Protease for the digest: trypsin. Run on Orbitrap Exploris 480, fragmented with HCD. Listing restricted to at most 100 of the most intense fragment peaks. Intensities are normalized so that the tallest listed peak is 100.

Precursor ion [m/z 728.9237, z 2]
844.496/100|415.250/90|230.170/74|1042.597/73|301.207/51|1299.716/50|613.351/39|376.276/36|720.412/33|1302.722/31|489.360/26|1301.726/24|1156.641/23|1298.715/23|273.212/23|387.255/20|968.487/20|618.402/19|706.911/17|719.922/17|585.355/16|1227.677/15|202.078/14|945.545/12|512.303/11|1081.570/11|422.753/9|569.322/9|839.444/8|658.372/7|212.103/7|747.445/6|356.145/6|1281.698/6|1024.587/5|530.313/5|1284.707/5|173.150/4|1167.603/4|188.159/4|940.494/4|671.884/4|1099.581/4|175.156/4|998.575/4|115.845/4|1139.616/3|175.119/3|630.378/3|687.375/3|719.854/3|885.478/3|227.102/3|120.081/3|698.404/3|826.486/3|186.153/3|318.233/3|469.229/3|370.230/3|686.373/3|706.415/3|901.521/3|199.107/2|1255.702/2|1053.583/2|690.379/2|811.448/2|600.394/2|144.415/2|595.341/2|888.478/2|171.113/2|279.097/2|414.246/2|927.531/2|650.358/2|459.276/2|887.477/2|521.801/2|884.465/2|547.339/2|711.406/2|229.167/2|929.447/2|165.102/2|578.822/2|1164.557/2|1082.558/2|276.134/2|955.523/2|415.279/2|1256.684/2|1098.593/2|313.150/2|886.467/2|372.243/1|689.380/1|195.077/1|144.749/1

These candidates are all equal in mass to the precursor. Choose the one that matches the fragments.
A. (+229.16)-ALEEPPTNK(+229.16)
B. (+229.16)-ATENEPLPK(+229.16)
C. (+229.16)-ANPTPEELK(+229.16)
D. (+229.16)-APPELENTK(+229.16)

Result: C, (+229.16)-ANPTPEELK(+229.16).

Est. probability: 0.99
Peak assignments: 376.276: y1, 489.360: y2, 618.402: y3, 747.445: y4, 844.496: y5, 422.753: y5++, 945.545: y6, 1042.597: y7, 521.801: y7++, 1156.641: y8, 578.822: y8++, 301.207: b1, 415.250: b2, 512.303: b3, 613.351: b4, 839.444: b6, 968.487: b7, 1081.570: b8, 600.394: y3-H2O, 826.486: y5-H2O, 927.531: y6-H2O, 1024.587: y7-H2O, 1139.616: y8-NH3, 595.341: b4-H2O, 273.212: a1, 387.255: a2, 585.355: a4, 811.448: a6, 940.494: a7, 1053.583: a8, 719.922: prec-H2O++, 720.412: prec-NH3++, 171.113: internal PT-CO, 199.107: internal PT, 212.103: internal NP, 227.102: internal PE, 313.150: internal NPT, 356.145: internal PEE, 469.229: internal PEEL, 230.170: tag ion